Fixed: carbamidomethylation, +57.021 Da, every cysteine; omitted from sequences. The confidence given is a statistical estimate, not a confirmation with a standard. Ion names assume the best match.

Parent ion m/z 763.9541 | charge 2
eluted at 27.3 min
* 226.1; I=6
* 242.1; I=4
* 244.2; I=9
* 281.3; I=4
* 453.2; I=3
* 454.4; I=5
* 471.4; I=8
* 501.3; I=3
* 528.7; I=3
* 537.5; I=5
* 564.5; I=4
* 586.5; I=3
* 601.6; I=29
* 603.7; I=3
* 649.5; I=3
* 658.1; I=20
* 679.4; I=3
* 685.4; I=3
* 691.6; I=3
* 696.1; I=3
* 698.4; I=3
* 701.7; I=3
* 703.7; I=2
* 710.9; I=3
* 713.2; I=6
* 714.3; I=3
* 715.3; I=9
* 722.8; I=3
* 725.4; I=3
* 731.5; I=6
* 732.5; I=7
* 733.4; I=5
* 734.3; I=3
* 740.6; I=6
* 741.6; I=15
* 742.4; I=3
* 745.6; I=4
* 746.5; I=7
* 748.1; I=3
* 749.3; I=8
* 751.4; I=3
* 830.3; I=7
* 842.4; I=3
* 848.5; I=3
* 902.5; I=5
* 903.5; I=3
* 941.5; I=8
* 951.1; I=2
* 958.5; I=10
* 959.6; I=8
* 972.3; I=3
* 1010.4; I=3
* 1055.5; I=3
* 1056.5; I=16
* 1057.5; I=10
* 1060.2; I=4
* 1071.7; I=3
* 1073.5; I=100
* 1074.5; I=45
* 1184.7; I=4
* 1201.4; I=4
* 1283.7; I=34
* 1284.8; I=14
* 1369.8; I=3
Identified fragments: 244.2 (y2); 685.4 (y6); 848.5 (y7); 1073.5 (y9); 537.5 (y9^2+); 601.6 (y10^2+); 658.1 (y11^2+); 454.4 (b4); 679.4 (b6); 842.4 (b7); 941.5 (b8); 1184.7 (b10); 1283.7 (b11); 226.1 (y2-H2O); 453.2 (y4-H2O); 830.3 (y7-H2O); 958.5 (y8-H2O); 1055.5 (y9-H2O); 1056.5 (b9 or y9-NH3); 1074.5 (y9 isotope); 1284.8 (b11 isotope)
Possible identities:
1. VLLKPQYVDQVPK (99%)
Modifications: none
Molecular formula: C72H119N17O19
Calculated mass: 1525.8868 Da
Error: +4.5 ppm
Matched intensity: 63%
Backbone bonds with an ion: 8 of 12
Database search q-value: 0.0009
Protein: Ribonuclease L inhibitor, putative (Tb10.70.6290, Q38C78)
Location: 175-187
Observed mass: 1525.894 Da
Stretches of unproven order: V1-L2, P5-Q6, D9-Q10, P12-K13

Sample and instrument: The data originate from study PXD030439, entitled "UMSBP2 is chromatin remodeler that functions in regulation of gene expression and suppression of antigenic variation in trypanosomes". Sampled organism(s): Trypanosoma brucei. Conditions of this sample: material: cell lysate; treatment: affinity pull-down with TbUMSBP2 bait; extract: high-salt eluate, SDS-PAGE gel band, tryptic digest. Proteolysis was carried out with trypsin. Instrument and fragmentation method: LTQ Orbitrap, CID. Fragment tolerance: 0.5 m/z.